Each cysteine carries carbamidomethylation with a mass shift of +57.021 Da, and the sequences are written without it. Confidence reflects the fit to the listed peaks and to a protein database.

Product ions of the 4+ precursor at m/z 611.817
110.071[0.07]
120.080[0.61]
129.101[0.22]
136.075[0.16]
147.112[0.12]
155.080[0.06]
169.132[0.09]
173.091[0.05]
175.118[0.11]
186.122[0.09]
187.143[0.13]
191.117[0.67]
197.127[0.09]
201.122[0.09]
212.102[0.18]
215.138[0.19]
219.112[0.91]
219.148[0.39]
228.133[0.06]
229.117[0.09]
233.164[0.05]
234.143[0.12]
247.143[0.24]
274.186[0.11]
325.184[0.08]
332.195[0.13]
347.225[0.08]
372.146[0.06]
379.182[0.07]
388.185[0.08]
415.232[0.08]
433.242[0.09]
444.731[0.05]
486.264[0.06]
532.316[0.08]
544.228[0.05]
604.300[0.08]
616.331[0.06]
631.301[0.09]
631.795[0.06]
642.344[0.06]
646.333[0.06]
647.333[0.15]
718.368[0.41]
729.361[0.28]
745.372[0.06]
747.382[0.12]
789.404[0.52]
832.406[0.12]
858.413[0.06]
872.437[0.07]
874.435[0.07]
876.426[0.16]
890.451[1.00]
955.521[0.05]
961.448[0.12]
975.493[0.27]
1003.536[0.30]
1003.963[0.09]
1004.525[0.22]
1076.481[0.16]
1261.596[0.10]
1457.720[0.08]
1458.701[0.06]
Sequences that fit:
1. IPNLPHESVPVGKDESENVEVR [90%]
Theoretical neutral mass: 2443.2343 Da; Explained intensity: 14%; Residues the ladder does not order: I1-N3, L4-S8, P10-V11, G12-K13, N18-E20
Assigned peaks:
110.071  imm(H)
175.118  y1
274.186  y2
325.184  b3
444.731  b8 2+
616.331  y5
631.301  y11 2+
729.361  y13 2+
745.372  y6
832.406  y7
961.448  y8
1076.481  y9
1261.596  y11
1457.720  y13
Probably co-isolated: FVVETADAEIK/2 at m/z 611.33, with y1 147.112, b2 247.143, y6 646.333, b6 647.333, y7 747.382, y8 876.426, y9 975.493

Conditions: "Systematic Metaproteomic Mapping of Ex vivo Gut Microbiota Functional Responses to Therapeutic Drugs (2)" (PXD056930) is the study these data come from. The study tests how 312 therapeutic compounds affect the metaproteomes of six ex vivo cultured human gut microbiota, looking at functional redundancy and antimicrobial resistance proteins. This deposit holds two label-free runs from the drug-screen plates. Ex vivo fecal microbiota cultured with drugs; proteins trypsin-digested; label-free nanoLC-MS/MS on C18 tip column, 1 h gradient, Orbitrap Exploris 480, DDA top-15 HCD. Conditions of this sample: organism: human gut metagenome; material: feces (ex vivo cultured gut microbiota). The proteins underwent trypsin digestion. How were the spectra acquired? On Orbitrap Exploris 480, using HCD.